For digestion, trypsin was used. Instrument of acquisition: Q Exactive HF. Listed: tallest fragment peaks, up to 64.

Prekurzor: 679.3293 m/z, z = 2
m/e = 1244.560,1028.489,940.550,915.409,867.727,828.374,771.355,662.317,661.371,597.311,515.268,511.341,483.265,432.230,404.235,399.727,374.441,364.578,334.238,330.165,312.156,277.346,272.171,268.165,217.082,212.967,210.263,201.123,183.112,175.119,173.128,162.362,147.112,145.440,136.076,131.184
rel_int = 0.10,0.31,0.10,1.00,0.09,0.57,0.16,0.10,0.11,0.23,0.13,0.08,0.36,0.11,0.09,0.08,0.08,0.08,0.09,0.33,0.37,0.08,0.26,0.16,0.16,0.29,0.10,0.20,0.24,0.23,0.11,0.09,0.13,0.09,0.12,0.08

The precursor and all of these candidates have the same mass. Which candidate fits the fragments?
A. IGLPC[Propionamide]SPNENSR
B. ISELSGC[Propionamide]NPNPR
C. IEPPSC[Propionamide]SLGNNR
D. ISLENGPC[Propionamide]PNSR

B
Matched b and y ions by option: 2 for A, 11 for B, 2 for C and 4 for D.

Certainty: secure
Ions assigned: 175.119: y1; 272.171: y2; 483.265: y4; 597.311: y5; 771.355: y6; 828.374: y7; 915.409: y8; 1028.489: y9; 1244.560: y11; 201.123: b2; 330.165: b3; 183.112: b2-H2O; 312.156: b3-H2O; 173.128: a2; 217.082: int(SE)